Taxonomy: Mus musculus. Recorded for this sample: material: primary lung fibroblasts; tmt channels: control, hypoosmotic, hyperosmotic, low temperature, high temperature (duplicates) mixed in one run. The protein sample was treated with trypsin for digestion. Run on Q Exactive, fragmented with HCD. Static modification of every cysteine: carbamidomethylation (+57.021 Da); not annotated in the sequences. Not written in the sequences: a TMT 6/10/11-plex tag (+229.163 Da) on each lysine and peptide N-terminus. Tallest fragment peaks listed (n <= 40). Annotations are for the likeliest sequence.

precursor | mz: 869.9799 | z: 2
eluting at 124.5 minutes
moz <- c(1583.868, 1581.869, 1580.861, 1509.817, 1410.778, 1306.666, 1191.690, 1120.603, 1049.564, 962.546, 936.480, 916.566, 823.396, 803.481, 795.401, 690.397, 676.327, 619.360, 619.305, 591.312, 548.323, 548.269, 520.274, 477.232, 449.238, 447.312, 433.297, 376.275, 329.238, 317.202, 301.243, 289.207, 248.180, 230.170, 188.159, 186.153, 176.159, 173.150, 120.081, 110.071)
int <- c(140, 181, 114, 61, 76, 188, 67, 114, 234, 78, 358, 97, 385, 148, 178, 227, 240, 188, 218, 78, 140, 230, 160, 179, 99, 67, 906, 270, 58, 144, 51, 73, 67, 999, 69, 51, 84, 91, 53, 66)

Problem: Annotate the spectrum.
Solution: 376.275: y1, 433.297: y2, 548.323: y3, 619.360: y4, 690.397: y5, 803.481: y6, 916.566: y7, 1191.690: y10, 317.202: b1, 477.232: b2, 548.269: b3, 619.305: b4, 676.327: b5, 823.396: b6, 936.480: b7, 1049.564: b8, 1120.603: b9, 1306.666: b11, 289.207: a1, 449.238: a2, 520.274: a3, 591.312: a4, 795.401: a6, 120.081: Imm-F, 230.170: whole tag

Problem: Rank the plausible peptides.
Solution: SCAAGFLLAADGK (prob. 0.99)

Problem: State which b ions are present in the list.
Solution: b1, b2, b3, b4, b5, b6, b7, b8, b9 and b11.